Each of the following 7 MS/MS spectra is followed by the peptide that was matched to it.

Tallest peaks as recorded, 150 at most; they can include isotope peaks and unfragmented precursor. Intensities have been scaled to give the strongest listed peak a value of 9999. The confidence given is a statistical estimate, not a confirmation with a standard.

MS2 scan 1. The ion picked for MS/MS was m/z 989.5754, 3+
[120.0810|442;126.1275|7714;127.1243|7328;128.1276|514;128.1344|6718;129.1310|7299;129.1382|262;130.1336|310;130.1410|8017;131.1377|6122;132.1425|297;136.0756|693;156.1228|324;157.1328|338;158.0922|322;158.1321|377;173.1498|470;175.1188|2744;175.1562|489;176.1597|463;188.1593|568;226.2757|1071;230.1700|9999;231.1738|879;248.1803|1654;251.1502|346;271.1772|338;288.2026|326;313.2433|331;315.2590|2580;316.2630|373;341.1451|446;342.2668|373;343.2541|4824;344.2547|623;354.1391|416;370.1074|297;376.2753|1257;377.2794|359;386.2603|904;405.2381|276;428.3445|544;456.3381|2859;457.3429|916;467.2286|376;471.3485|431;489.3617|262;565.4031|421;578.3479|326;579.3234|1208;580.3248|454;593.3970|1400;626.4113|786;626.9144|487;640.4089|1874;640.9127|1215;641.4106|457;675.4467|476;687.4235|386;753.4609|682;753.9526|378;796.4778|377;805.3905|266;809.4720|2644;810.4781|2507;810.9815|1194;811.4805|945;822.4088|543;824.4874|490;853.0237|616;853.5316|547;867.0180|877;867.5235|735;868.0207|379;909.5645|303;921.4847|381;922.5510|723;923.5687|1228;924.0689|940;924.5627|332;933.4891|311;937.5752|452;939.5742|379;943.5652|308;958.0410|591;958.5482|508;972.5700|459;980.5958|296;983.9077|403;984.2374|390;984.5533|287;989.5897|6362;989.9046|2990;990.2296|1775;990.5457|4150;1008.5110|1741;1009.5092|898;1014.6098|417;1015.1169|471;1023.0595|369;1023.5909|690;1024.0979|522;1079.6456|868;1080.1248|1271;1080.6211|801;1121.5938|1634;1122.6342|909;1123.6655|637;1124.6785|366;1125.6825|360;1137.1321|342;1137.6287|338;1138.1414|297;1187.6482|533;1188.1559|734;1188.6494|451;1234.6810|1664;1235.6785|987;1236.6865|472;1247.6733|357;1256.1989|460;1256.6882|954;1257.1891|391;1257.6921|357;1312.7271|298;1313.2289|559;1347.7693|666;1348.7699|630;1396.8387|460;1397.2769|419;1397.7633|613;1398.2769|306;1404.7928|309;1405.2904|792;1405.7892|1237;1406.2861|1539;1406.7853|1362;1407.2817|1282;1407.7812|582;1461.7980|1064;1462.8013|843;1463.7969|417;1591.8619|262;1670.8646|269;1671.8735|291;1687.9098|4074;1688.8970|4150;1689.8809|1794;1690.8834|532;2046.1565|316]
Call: [TMT6plex]-IIHTDIK[TMT6plex]PENILLSVNEQYIR - 0.99
Calculated mass: 2965.7006 Da
Bond coverage: 17 of 20
Order not shown by the fragments: P8-E9, N16-E17, Q18-Y19
Peak identities: 230.1700 [cleaved tag], 130.1410 [tag reporter], 126.1275 [tag reporter], 127.1243 [tag reporter], 129.1310 [tag reporter], 128.1344 [tag reporter], 131.1377 [tag reporter], 343.2541 [b1], 1687.9098 [y14], 456.3381 [b2], 175.1188 [y1], 809.4720 [b5], 315.2590 [a1], 810.4781 [b5 M+1], 640.4089 [b7^2+], 1008.5110 [y8], 1234.6810 [y10], 1121.5938 [y9], 593.3970 [b3], 923.5687 [b12^2+], 640.9127 [b7^2+ M+1], 579.3234 [y4], 1461.7980 [y12], 1235.6785 [y10 M+1], 811.4805 [b5 M+2], 924.0689 [b12^2+ M+1], 457.3429 [b2 M+1], 1009.5092 [y8 M+1], 231.1738 [cleaved tag M+1], 867.0180 [b11^2+], 1079.6456 [y16^2+], 1462.8013 [y12 M+1], 867.5235 [b11^2+ M+1], 1188.1559 [y18^2+ M+1], 922.5510 [b6], 136.0756 [Y immonium], 753.4609 [b9^2+], 1347.7693 [y11], 1348.7699 [y11 M+1], 344.2547 [b1 M+1], 1313.2289 [y20^2+ M+1], 428.3445 [a2], 822.4088 [y6], 1187.6482 [y18^2+], 128.1276 [tag reporter], 1236.6865 [y10 M+2], 1015.1169 [b14-H2O^2+ M+1], 1256.1989 [y19^2+], 641.4106 [b7^2+ M+2], 580.3248 [y4 M+1], 1188.6494 [y18^2+ M+2], 341.1451 [PEN internal], 471.3485 [IK[TMT6plex] internal], 565.4031 [a3], 1014.6098 [b14-H2O^2+], 1463.7969 [y12 M+2], 354.1391 [HTD internal], 983.9077 [precursor-NH3^3+], 984.2374 [precursor-NH3^3+ M+1], 687.4235 [TDIK[TMT6plex] internal], 921.4847 [y7], 868.0207 [b11^2+ M+2], 316.2630 [a1 M+1], 1247.6733 [y19-NH3^2+], 251.1502 [IH internal], 1137.1321 [y17^2+], 1137.6287 [y17^2+ M+1], 271.1772 [y2-NH3], 924.5627 [b12^2+ M+2], 288.2026 [y2], 158.0922 [y1-NH3], 130.1336 [tag reporter], 1312.7271 [y20^2+], 132.1425 [tag reporter M+1], 1671.8735 [y14-NH3 M+1], 405.2381 [b5^2+], 1670.8646 [y14-NH3], 805.3905 [y6-NH3], 129.1382 [tag reporter]

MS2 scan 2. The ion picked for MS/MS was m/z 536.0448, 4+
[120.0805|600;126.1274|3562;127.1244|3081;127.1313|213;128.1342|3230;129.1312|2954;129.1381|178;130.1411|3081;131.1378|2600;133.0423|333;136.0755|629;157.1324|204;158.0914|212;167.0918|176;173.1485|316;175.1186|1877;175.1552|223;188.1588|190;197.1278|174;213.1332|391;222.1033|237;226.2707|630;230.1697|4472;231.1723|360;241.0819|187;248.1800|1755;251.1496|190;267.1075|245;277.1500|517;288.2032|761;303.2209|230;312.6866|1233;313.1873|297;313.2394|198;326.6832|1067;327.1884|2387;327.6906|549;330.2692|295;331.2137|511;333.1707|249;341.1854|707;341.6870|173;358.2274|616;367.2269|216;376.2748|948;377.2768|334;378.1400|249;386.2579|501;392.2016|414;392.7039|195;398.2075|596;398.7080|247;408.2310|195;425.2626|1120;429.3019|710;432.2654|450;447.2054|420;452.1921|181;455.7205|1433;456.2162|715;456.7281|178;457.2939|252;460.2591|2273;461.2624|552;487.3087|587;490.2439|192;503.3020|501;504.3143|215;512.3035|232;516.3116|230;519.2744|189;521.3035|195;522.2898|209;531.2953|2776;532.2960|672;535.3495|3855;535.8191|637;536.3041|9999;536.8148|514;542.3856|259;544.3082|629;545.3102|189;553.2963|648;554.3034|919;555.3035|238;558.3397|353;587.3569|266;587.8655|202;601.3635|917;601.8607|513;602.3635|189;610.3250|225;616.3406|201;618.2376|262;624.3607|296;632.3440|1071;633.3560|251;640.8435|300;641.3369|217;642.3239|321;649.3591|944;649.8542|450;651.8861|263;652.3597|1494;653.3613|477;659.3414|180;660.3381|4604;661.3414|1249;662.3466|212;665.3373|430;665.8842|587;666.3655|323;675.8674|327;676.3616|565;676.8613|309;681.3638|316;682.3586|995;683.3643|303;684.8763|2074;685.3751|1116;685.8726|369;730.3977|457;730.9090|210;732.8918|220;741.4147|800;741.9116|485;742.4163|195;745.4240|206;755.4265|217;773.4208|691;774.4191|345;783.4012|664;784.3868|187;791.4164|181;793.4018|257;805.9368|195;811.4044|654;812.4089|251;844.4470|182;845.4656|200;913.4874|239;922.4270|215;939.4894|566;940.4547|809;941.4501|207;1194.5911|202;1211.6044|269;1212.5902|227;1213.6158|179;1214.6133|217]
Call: [TMT6plex]-TEAELAK[TMT6plex]EEQEHLR - 0.99
Calculated mass: 2140.1530 Da
Bond coverage: 13 of 13
Order not shown by the fragments: none
Peak identities: 660.3381 [b4], 230.1697 [cleaved tag], 126.1274 [tag reporter], 128.1342 [tag reporter], 127.1244 [tag reporter], 130.1411 [tag reporter], 129.1312 [tag reporter], 531.2953 [b3], 131.1378 [tag reporter], 460.2591 [b2], 684.8763 [y9^2+], 175.1186 [y1], 661.3414 [b4 M+1], 425.2626 [y3], 685.3751 [y9^2+ M+1], 632.3440 [a4], 682.3586 [y5], 649.3591 [y8^2+], 554.3034 [y4], 601.3635 [b7^2+], 940.4547 [y7], 741.4147 [y10^2+], 288.2032 [y2], 429.3019 [AK[TMT6plex] internal], 773.4208 [b5], 532.2960 [b3 M+1], 811.4044 [y6], 487.3087 [K[TMT6plex]E internal], 665.8842 [b8^2+], 676.3616 [y9-NH3^2+], 461.2624 [b2 M+1], 601.8607 [b7^2+ M+1], 331.2137 [b1], 503.3020 [a3], 741.9116 [y10^2+ M+1], 730.3977 [b9^2+], 432.2654 [a2], 665.3373 [y5-NH3], 213.1332 [y3^2+], 685.8726 [y9^2+ M+2], 231.1723 [cleaved tag M+1], 558.3397 [AK[TMT6plex]E internal], 774.4191 [b5 M+1], 675.8674 [y9-H2O^2+], 642.3239 [b4-H2O], 676.8613 [y9-NH3^2+ M+1], 683.3643 [y5 M+1], 640.8435 [y8-NH3^2+], 542.3856 [LAK[TMT6plex] internal], 793.4018 [y6-H2O], 812.4089 [y6 M+1], 333.1707 [y5-NH3^2+], 267.1075 [EH internal], 555.3035 [y4 M+1], 303.2209 [a1], 732.8918 [y10-NH3^2+], 922.4270 [y7-H2O], 127.1313 [tag reporter], 662.3466 [b4 M+2], 158.0914 [y1-NH3], 941.4501 [y7 M+1], 745.4240 [a5], 408.2310 [y3-NH3], 805.9368 [y11^2+], 742.4163 [y10^2+ M+2], 251.1496 [HL internal], 602.3635 [b7^2+ M+2], 844.4470 [b6], 129.1381 [tag reporter]

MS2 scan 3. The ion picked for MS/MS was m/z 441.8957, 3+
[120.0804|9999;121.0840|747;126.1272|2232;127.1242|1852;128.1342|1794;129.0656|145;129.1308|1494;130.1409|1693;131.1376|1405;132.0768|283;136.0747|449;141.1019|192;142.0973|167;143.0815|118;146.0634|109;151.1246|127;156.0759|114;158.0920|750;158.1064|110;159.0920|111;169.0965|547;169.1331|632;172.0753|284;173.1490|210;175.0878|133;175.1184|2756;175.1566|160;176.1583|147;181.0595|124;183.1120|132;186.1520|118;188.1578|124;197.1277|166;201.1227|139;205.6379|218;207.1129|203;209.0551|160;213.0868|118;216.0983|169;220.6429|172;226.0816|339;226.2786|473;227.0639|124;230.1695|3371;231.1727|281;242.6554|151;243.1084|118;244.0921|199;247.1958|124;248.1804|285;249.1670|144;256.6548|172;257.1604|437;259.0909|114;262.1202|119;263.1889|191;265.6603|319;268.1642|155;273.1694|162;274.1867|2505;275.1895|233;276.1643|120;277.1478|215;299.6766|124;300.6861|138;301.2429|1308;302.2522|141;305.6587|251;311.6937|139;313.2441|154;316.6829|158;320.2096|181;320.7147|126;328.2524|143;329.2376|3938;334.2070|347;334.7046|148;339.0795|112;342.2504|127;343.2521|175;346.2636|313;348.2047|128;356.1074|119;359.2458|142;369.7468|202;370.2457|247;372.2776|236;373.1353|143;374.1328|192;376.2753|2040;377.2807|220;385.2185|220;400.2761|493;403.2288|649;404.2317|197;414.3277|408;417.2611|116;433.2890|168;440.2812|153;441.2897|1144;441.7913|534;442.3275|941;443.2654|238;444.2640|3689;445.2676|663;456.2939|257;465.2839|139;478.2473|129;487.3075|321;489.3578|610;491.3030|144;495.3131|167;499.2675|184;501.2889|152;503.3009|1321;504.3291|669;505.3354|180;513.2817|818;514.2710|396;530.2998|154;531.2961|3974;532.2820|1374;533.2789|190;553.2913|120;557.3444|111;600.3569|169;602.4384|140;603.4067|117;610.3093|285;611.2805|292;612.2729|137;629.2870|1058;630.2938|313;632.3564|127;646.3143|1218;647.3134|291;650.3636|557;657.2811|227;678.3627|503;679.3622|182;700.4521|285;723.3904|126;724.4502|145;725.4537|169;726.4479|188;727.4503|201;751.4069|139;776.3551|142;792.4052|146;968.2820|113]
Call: [TMT6plex]-VDSFNEEVR - 0.99
Calculated mass: 1322.6669 Da
Bond coverage: 8 of 8
Order not shown by the fragments: none
Peak identities: 120.0804 [F immonium], 531.2961 [b3], 329.2376 [b1], 444.2640 [b2], 230.1695 [cleaved tag], 175.1184 [y1], 274.1867 [y2], 126.1272 [tag reporter], 127.1242 [tag reporter], 128.1342 [tag reporter], 130.1409 [tag reporter], 129.1308 [tag reporter], 131.1376 [tag reporter], 503.3009 [a3], 301.2429 [a1], 646.3143 [y5], 629.2870 [y5-NH3], 513.2817 [b3-H2O], 158.0920 [y1-NH3], 121.0840 [F immonium M+1], 445.2676 [b2 M+1], 403.2288 [y3], 678.3627 [b4], 257.1604 [y2-NH3], 226.0816 [NE-H2O internal], 630.2938 [y5-NH3 M+1], 647.3134 [y5 M+1], 231.1727 [cleaved tag M+1], 275.1895 [y2 M+1], 385.2185 [y3-H2O], 244.0921 [NE internal], 404.2317 [y3 M+1], 679.3622 [b4 M+1], 216.0983 [NE-CO internal], 792.4052 [b5], 373.1353 [NEE internal], 776.3551 [y6-NH3], 262.1202 [FN internal], 259.0909 [EE internal]

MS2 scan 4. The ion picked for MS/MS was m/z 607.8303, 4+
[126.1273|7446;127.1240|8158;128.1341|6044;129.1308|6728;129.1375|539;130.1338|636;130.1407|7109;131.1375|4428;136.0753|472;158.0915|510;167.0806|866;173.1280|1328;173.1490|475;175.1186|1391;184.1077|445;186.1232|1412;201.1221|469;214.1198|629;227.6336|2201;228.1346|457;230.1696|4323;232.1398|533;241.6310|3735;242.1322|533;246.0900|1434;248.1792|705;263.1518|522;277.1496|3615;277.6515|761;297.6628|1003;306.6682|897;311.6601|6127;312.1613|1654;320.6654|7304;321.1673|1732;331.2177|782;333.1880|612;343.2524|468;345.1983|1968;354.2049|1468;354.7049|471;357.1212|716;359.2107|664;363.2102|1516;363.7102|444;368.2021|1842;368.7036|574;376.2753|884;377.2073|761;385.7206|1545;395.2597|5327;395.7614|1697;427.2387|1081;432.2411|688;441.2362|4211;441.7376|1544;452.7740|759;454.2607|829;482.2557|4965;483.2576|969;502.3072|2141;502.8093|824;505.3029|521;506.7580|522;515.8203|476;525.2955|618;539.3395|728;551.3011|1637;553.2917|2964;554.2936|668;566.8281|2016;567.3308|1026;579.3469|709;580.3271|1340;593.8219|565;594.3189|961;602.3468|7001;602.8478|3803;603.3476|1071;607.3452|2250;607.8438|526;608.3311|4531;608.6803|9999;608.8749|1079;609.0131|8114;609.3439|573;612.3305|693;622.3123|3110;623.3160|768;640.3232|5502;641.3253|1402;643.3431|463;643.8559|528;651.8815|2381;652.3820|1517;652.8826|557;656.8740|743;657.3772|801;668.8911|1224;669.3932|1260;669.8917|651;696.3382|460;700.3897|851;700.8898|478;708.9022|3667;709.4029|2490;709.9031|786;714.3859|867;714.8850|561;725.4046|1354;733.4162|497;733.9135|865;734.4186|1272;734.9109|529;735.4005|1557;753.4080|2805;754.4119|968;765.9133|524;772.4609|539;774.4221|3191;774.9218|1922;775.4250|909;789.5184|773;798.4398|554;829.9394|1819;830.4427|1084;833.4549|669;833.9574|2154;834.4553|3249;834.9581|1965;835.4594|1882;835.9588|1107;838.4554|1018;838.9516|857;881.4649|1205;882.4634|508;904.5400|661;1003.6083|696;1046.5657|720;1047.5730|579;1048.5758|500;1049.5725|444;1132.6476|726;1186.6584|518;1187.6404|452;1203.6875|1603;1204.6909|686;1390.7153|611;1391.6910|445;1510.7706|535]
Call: [TMT6plex]-DHASIQMNVAEVDK[TMT6plex]VTGR - 0.99
Calculated mass: 2427.2946 Da
Bond coverage: 16 of 17
Order not shown by the fragments: K14-V15
Peak identities: 127.1240 [tag reporter], 126.1273 [tag reporter], 320.6654 [b4^2+], 130.1407 [tag reporter], 602.3468 [y9^2+], 129.1308 [tag reporter], 311.6601 [b4-H2O^2+], 128.1341 [tag reporter], 640.3232 [b4], 395.2597 [y5^2+], 482.2557 [b2], 131.1375 [tag reporter], 230.1696 [cleaved tag], 441.2362 [b6^2+], 602.8478 [y9^2+ M+1], 241.6310 [b2^2+], 708.9022 [y11^2+], 277.1496 [b3^2+], 774.4221 [y12^2+], 622.3123 [b4-H2O], 553.2917 [b3], 753.4080 [b5], 709.4029 [y11^2+ M+1], 651.8815 [y10^2+], 502.3072 [y7^2+], 566.8281 [y8^2+], 345.1983 [b1], 774.9218 [y12^2+ M+1], 368.2021 [b5-H2O^2+], 829.9394 [y13-NH3^2+], 321.1673 [b4^2+ M+1], 395.7614 [y5^2+ M+1], 312.1613 [b4-H2O^2+ M+1], 1203.6875 [y9], 735.4005 [b5-H2O], 441.7376 [b6^2+ M+1], 652.3820 [y10^2+ M+1], 246.0900 [MN internal], 186.1232 [NV-CO internal], 641.3253 [b4 M+1], 175.1186 [y1], 173.1280 [SI-CO internal], 881.4649 [b6], 830.4427 [y13-NH3^2+ M+1], 603.3476 [y9^2+ M+2], 567.3308 [y8^2+ M+1], 838.4554 [y13^2+], 483.2576 [b2 M+1], 754.4119 [b5 M+1], 775.4250 [y12^2+ M+2], 838.9516 [y13^2+ M+1], 700.3897 [y11-NH3^2+], 454.2607 [a2], 502.8093 [y7^2+ M+1], 709.9031 [y11^2+ M+2], 789.5184 [y5], 623.3160 [b4-H2O M+1], 277.6515 [b3^2+ M+1], 377.2073 [b5^2+], 452.7740 [y6^2+], 1132.6476 [y8], 1003.6083 [y7], 612.3305 [a4], 1204.6909 [y9 M+1], 554.2936 [b3 M+1], 904.5400 [y6], 130.1338 [tag reporter], 214.1198 [NV internal], 525.2955 [a3], 333.1880 [y3], 368.7036 [b5-H2O^2+ M+1], 652.8826 [y10^2+ M+2], 129.1375 [tag reporter], 232.1398 [y2], 242.1322 [b2^2+ M+1], 765.9133 [y12-NH3^2+], 506.7580 [b7^2+], 1186.6584 [y9-NH3], 158.0915 [y1-NH3], 882.4634 [b6 M+1], 700.8898 [y11-NH3^2+ M+1], 201.1221 [SI internal]

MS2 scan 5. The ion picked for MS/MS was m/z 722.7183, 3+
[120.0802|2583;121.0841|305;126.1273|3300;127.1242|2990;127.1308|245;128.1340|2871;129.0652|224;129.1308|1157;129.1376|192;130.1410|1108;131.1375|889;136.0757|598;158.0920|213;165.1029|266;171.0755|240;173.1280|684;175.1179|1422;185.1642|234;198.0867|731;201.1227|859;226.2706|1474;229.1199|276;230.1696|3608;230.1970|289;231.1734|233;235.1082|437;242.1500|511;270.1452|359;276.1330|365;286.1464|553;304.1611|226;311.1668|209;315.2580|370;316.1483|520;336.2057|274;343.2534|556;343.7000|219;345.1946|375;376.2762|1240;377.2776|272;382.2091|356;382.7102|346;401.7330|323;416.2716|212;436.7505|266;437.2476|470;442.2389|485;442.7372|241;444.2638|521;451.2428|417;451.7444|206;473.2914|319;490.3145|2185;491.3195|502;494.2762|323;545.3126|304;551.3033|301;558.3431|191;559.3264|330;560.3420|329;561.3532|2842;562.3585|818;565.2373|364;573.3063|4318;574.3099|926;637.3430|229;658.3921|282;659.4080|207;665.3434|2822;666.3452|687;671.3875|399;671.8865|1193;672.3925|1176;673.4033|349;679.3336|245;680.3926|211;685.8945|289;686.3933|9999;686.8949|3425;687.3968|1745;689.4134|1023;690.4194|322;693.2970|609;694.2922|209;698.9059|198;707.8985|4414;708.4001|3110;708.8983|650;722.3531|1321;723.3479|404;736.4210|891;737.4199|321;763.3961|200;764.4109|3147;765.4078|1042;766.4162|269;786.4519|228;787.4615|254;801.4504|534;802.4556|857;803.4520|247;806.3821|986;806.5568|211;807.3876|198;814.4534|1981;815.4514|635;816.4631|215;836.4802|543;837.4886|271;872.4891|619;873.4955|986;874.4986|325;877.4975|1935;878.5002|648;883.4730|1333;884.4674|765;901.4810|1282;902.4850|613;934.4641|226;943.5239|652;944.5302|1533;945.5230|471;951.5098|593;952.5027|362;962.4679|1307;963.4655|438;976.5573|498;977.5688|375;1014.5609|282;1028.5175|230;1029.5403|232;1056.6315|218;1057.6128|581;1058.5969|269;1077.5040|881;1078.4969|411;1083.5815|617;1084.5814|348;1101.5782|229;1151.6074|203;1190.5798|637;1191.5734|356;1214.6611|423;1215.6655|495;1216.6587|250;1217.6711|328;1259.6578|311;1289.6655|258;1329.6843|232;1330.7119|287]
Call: [TMT6plex]-TYGNVLVLDGVIQC[Carbamidomethyl]TER - 0.99
Calculated mass: 2165.1353 Da
Bond coverage: 13 of 16
Order not shown by the fragments: T1-Y2, G10-V11, C14-T15
Peak identities: 230.1696 [cleaved tag], 126.1273 [tag reporter], 764.4109 [b5], 127.1242 [tag reporter], 128.1340 [tag reporter], 665.3434 [b4], 877.4975 [b6], 175.1179 [y1], 962.4679 [y8], 129.1308 [tag reporter], 130.1410 [tag reporter], 765.4078 [b5 M+1], 806.3821 [y6], 736.4210 [a5], 131.1375 [tag reporter], 1077.5040 [y9], 666.3452 [b4 M+1], 878.5002 [b6 M+1], 1190.5798 [y10], 693.2970 [y5], 136.0757 [Y immonium], 286.1464 [y2-H2O], 976.5573 [b7], 963.4655 [y8 M+1], 977.5688 [b7 M+1], 565.2373 [y4], 1191.5734 [y10 M+1], 494.2762 [b2], 737.4199 [a5 M+1], 551.3033 [b3], 766.4162 [b5 M+2], 1289.6655 [y11], 127.1308 [tag reporter], 231.1734 [cleaved tag M+1], 304.1611 [y2], 158.0920 [y1-NH3], 807.3876 [y6 M+1], 129.1376 [tag reporter]

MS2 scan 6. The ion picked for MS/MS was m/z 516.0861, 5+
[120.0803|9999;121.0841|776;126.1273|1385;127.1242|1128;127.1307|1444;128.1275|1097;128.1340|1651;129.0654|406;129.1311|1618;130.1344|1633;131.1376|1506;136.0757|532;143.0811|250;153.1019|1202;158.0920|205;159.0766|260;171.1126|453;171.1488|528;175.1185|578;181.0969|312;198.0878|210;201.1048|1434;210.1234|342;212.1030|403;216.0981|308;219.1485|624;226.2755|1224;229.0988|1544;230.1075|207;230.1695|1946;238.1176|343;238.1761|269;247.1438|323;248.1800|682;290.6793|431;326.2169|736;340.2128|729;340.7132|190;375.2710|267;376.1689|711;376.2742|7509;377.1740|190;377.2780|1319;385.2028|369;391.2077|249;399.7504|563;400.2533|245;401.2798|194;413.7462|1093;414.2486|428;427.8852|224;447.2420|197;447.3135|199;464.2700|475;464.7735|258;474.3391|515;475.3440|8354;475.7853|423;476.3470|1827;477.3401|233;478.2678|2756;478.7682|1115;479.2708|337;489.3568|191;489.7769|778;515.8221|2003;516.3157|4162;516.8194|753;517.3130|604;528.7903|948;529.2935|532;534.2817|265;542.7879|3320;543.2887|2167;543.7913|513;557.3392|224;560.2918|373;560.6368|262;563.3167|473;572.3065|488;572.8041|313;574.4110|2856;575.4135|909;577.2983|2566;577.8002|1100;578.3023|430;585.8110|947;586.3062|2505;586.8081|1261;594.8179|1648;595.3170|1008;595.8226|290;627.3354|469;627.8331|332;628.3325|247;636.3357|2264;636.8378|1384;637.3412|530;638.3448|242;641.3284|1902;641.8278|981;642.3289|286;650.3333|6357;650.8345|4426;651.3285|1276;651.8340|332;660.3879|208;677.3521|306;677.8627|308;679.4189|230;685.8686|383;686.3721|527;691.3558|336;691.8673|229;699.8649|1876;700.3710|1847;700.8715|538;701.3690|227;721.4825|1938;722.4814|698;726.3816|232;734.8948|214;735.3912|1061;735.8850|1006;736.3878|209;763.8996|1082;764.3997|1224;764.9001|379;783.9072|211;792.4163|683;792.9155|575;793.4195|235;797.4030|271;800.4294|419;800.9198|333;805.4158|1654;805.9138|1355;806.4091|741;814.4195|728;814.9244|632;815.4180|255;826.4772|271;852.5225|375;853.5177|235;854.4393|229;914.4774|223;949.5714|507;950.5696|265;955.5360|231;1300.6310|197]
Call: [TMT6plex]-RGHVFEESQVAGTPMFVVK[TMT6plex] - 0.99
Calculated mass: 2575.3987 Da
Bond coverage: 16 of 18
Order not shown by the fragments: R1-H3
Peak identities: 120.0803 [F immonium], 475.3440 [y2], 376.2742 [y1], 650.3333 [b9^2+], 650.8345 [b9^2+ M+1], 542.7879 [b7^2+], 574.4110 [y3], 478.2678 [b6^2+], 577.2983 [b8-H2O^2+], 586.3062 [b8^2+], 543.2887 [b7^2+ M+1], 230.1695 [cleaved tag], 721.4825 [y4], 641.3284 [b9-H2O^2+], 699.8649 [b10^2+], 700.3710 [b10^2+ M+1], 476.3470 [y2 M+1], 805.4158 [b13-H2O^2+], 128.1340 [tag reporter], 130.1344 [tag reporter], 129.1311 [tag reporter], 229.0988 [PM internal], 131.1376 [tag reporter], 127.1307 [tag reporter], 201.1048 [PM-CO internal], 126.1273 [tag reporter], 805.9138 [b13-H2O^2+ M+1], 377.2780 [y1 M+1], 586.8081 [b8^2+ M+1], 764.3997 [b12^2+ M+1], 127.1242 [tag reporter], 478.7682 [b6^2+ M+1], 577.8002 [b8-H2O^2+ M+1], 128.1275 [tag reporter], 413.7462 [b5^2+], 763.8996 [b12^2+], 735.3912 [b11^2+], 641.8278 [b9-H2O^2+ M+1], 575.4135 [y3 M+1], 121.0841 [F immonium M+1], 806.4091 [b13-H2O^2+ M+2], 340.2128 [b4^2+], 814.4195 [b13^2+], 376.1689 [PMF internal], 722.4814 [y4 M+1], 814.9244 [b13^2+ M+1], 219.1485 [VF-CO internal], 700.8715 [b10^2+ M+2], 543.7913 [b7^2+ M+2], 949.5714 [y6], 563.3167 [b3-NH3], 171.1126 [VA internal], 290.6793 [b3^2+], 578.3023 [b8-H2O^2+ M+2], 414.2486 [b5^2+ M+1], 129.0654 [AG internal], 764.9001 [b12^2+ M+2], 852.5225 [y5], 479.2708 [b6^2+ M+2], 691.3558 [b10-NH3^2+], 247.1438 [VF internal], 216.0981 [SQ internal], 642.3289 [b9-H2O^2+ M+2], 826.4772 [b5], 238.1761 [y2^2+], 534.2817 [b7-NH3^2+], 950.5696 [y6 M+1], 159.0766 [GT internal], 391.2077 [b8^3+], 726.3816 [b11-H2O^2+], 955.5360 [b6], 679.4189 [b4], 854.4393 [b14-NH3^2+], 701.3690 [b10^2+ M+3], 198.0878 [SQ-H2O internal], 377.1740 [PMF internal M+1], 340.7132 [b4^2+ M+1]

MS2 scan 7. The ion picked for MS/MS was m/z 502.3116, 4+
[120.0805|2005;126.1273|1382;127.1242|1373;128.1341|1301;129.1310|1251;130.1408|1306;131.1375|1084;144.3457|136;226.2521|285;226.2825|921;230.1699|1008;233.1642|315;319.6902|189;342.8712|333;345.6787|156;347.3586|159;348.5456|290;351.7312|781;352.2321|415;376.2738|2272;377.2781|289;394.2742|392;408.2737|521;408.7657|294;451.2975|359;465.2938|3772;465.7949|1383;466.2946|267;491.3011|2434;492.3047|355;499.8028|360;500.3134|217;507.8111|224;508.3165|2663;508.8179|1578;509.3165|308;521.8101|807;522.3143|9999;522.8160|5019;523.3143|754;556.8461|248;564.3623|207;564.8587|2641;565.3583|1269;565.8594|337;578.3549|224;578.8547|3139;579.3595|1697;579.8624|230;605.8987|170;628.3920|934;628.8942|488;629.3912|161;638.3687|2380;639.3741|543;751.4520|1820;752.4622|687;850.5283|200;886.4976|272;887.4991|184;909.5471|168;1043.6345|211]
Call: [TMT6plex]-DK[TMT6plex]LNNLVLFDK[TMT6plex] - 0.99
Calculated mass: 2005.2180 Da
Bond coverage: 9 of 10
Order not shown by the fragments: D1-K2
Peak identities: 522.3143 [b5^2+], 522.8160 [b5^2+ M+1], 465.2938 [b4^2+], 578.8547 [b6^2+], 491.3011 [y2], 638.3687 [y3], 376.2738 [y1], 120.0805 [F immonium], 751.4520 [y4], 579.3595 [b6^2+ M+1], 465.7949 [b4^2+ M+1], 126.1273 [tag reporter], 127.1242 [tag reporter], 130.1408 [tag reporter], 128.1341 [tag reporter], 129.1310 [tag reporter], 131.1375 [tag reporter], 230.1699 [cleaved tag], 628.3920 [b7^2+], 351.7312 [b2^2+], 523.3143 [b5^2+ M+2], 752.4622 [y4 M+1], 639.3741 [y3 M+1], 408.2737 [b3^2+], 628.8942 [b7^2+ M+1], 352.2321 [b2^2+ M+1], 492.3047 [y2 M+1], 377.2781 [y1 M+1], 466.2946 [b4^2+ M+2], 579.8624 [b6^2+ M+2], 1043.6345 [b5], 850.5283 [y5], 319.6902 [y3^2+], 629.3912 [b7^2+ M+2]

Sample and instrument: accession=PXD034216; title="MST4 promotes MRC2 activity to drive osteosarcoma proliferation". The sample originates from Homo sapiens. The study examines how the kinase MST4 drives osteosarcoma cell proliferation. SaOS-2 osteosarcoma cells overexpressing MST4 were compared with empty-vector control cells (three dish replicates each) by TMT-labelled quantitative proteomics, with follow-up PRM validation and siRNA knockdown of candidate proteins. Sample conditions: strain: SaOS-2; material: osteosarcoma cells; tmt mix: MST4 overexpression and empty vector control, three replicates each. For digestion, trypsin was used. Acquired on Orbitrap Fusion with HCD.